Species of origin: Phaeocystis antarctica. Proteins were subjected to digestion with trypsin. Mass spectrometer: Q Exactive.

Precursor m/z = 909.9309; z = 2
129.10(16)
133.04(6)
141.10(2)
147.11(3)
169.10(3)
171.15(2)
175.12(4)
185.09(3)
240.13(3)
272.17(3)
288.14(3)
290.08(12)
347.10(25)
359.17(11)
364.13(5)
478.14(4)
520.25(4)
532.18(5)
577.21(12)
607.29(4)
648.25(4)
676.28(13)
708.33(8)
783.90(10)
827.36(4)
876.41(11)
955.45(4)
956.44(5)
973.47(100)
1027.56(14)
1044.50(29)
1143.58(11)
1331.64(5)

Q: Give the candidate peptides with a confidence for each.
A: VVC[+57.0215]EGMVAPPATSNQMK
Confidence: 99%
Could also be: none

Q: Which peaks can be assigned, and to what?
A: 129.10 is y1-H2O, 133.04 is imm(C(cam)), 141.10 is int(AP-CO), 147.11 is y1, 169.10 is int(AP), 171.15 is a2, 288.14 is int(GMV), 290.08 is int(C[+57.0215]E), 347.10 is int(C[+57.0215]EG), 359.17 is b3, 478.14 is int(C[+57.0215]EGM), 520.25 is y4, 607.29 is y5, 676.28 is b6, 708.33 is y6, 876.41 is y8, 955.45 is y9-H2O, 956.44 is y9-NH3, 973.47 is y9, 1044.50 is y10, 1143.58 is y11, 1331.64 is y13

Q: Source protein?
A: tRNA-binding domain-containing protein (PANT1444_LOCUS1034, A0A7S0HC01), residues 182 to 198.

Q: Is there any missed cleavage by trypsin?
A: Zero.

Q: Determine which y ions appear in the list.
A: y1, y4, y5, y6, y8, y9, y10, y11 and y13.

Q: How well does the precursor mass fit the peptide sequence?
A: Since the calculated m/z is 909.9310, the error works out to -0.1 ppm.